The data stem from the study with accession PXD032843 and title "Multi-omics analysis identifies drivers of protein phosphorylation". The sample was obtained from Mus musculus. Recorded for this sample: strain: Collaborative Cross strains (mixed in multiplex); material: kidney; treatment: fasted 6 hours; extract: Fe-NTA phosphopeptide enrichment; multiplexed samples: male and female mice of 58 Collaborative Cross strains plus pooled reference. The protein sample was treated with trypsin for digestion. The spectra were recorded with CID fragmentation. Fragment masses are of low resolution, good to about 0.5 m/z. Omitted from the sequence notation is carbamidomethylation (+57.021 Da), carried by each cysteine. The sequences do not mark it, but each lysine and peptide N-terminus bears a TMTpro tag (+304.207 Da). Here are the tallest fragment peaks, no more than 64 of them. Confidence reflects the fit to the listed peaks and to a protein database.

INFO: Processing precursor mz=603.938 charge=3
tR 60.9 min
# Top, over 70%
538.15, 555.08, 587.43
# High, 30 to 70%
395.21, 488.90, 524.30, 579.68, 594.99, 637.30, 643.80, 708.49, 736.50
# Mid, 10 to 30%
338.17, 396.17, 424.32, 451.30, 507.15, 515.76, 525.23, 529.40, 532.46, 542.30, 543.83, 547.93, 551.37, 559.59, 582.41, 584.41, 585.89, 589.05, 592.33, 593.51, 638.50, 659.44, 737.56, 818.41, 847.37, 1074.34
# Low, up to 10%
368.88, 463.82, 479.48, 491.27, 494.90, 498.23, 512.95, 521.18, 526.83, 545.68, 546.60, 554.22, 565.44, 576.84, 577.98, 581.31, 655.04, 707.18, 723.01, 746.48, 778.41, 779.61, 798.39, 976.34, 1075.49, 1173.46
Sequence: DDGS[Phospho]WEVIEGYR
Probability: 0.99
Mods: phosphorylation on S4 | Monoisotopic mass: 1808.7943 Da | Share of listed intensity explained: 57% | Backbone bonds with an ion: 7 of 11 | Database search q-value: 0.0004 | Protein match: Glutamate dehydrogenase 1, mitochondrial (Glud1, P26443) | Measured neutral mass: 1808.792 Da | Residues the ladder does not order: D1-G3, S4-E6
Explained peaks: y2 = 338.17; y3 = 395.21; y4 = 524.30; y5 = 637.30; y6 = 736.50; y6++ = 368.88; b3 = 592.33; b6 = 1074.34; b7 = 1173.46; b7++ = 587.43; b8++ = 643.80; b9++ = 708.49; b11++ = 818.41; b6-H3PO4 = 976.34; b6-H3PO4++ = 488.90; b8-H3PO4++ = 594.99; b9-H3PO4++ = 659.44; y7-H2O++ or b5-H3PO4++ = 424.32; b6++ or b7-H3PO4++ = 538.15; b5-H3PO4 or y7-H2O = 847.37; y3 M+1 = 396.17; y4 M+1 = 525.23; y6 M+1 = 737.56